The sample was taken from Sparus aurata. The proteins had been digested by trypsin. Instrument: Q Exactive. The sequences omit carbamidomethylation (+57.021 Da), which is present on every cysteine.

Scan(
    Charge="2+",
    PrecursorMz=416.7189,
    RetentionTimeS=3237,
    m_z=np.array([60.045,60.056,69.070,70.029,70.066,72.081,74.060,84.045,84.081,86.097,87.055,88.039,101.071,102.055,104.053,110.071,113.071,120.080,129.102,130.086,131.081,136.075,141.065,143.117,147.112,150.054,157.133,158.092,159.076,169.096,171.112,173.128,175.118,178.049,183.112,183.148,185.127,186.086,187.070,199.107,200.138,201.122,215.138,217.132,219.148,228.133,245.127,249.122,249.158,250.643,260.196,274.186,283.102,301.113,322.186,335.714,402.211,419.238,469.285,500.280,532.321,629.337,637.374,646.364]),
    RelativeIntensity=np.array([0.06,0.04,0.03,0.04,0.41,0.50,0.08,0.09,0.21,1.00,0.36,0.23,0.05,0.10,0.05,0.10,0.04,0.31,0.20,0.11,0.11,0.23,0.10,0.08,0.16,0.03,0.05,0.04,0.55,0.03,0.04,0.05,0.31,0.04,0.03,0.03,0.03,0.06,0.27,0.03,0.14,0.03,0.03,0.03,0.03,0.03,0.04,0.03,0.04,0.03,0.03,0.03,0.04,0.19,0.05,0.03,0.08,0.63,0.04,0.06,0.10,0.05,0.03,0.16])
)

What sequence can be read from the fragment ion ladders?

The precursor sits at m/z 416.7189 with charge 2+, so the neutral mass is 831.423 Da.

y ladder as read from the C-terminus, with water plus a proton (19.018) as the base:
y1 175.118: +156.100 = R
y2 322.186: +147.068 = F
y3 419.238: +97.052 = P
y4 532.321: +113.083 = L/I
y5 646.364: +114.043 = N
The last y ion falls 186.07 short of MH+, which corresponds to a gap, perhaps W, or A + D, or E + G

b series (read from the N-terminus; start 1.007, a proton):
b ion 187.070: +186.063 = a gap, perhaps W, or A + D, or E + G
b ion 301.113: +114.043 = N

Combined: <186.063>NLPFR. These steps give only the mass of each gap. Leu and Ile weigh the same, so both are written L.

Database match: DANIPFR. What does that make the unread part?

186.063 Da is DA, whose residues add up to 186.064.
Total: 831.424 Da calculated, 831.423 Da from the precursor.

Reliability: very high, 98%
Interpreted peaks:
imm. P: 70.066
imm. L/I: 86.097
imm. N: 87.055
a(1): 88.039
imm. F: 120.080
y(1)-NH3: 158.092
a(2): 159.076
y(1): 175.118
AN internal: 186.086
b(2): 187.070
NI-CO internal: 200.138
PF-CO internal: 217.132
NI internal: 228.133
PF internal: 245.127
b(3)-H2O: 283.102
b(3): 301.113
y(2): 322.186
y(3)-NH3: 402.211
y(3): 419.238
y(4): 532.321
y(5)-NH3: 629.337
y(5): 646.364